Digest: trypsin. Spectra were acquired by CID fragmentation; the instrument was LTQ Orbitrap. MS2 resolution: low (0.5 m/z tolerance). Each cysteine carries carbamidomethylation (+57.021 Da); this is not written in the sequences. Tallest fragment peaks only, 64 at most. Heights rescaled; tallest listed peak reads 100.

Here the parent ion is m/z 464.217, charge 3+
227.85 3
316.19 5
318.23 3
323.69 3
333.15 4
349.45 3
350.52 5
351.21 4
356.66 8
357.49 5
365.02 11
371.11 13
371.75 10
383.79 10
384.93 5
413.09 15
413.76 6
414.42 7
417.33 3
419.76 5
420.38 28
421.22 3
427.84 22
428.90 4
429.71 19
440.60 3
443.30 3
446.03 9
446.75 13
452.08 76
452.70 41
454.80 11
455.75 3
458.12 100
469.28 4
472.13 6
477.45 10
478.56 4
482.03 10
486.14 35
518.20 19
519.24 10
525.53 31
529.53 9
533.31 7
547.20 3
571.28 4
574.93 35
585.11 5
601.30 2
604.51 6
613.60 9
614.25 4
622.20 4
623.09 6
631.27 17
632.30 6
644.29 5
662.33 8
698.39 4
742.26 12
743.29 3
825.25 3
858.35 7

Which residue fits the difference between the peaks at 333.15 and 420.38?
Taking the difference yields 87.23, in agreement with serine (S), residue mass 87.03.

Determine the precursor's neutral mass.
It is 1389.629 Da, since (m/z − 1.00728) × 3 gives that value.

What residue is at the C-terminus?
It is arginine (R).

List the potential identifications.
GHENYQELSTGR 99%

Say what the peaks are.
333.15 -> y3; 365.02 -> b6(2+); 420.38 -> y4; 429.71 -> b7(2+); 458.12 -> parent-H2O(3+); 477.45 -> y8(2+) or b8-H2O(2+); 486.14 -> b8(2+); 529.53 -> b9(2+); 533.31 -> y5; 601.30 -> b5; 662.33 -> y6; 858.35 -> b7

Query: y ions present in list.
y3, y4, y5 and y6.

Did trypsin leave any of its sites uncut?
Missed sites: 0.